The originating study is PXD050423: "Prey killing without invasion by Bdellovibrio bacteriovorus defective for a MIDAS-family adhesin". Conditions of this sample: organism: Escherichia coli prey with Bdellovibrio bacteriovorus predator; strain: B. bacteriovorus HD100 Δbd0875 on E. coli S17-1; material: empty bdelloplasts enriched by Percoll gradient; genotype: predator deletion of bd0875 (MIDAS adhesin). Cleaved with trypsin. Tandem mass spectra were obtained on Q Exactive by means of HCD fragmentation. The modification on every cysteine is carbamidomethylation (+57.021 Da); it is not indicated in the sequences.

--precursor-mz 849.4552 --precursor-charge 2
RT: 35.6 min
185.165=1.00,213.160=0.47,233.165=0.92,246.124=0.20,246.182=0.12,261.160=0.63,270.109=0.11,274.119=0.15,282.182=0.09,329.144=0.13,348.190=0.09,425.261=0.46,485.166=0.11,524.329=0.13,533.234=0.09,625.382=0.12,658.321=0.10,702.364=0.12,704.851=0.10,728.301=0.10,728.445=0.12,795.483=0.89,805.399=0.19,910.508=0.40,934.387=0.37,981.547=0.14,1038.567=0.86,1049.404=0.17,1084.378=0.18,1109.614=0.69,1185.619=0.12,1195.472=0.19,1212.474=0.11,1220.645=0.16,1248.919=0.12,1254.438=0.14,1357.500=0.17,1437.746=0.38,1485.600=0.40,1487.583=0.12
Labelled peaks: 425.261: y3, 524.329: y4, 625.382: y5, 795.483: y7, 910.508: y8, 981.547: y9, 1038.567: y10, 1109.614: y11, 1437.746: y14, 261.160: b2, 1220.645: y12-NH3, 233.165: a2, 329.144: int(AEQ)
Putative IDs:
1. FIAEQAGADGITVHLR: very strong, 99%
Formula: C75H120N22O23
Matched intensity: 53%
Peptide ends: one end was not made by the enzyme
Residues the ladder does not order: F1-I2, A3-Q5, G10-I11, H14-R16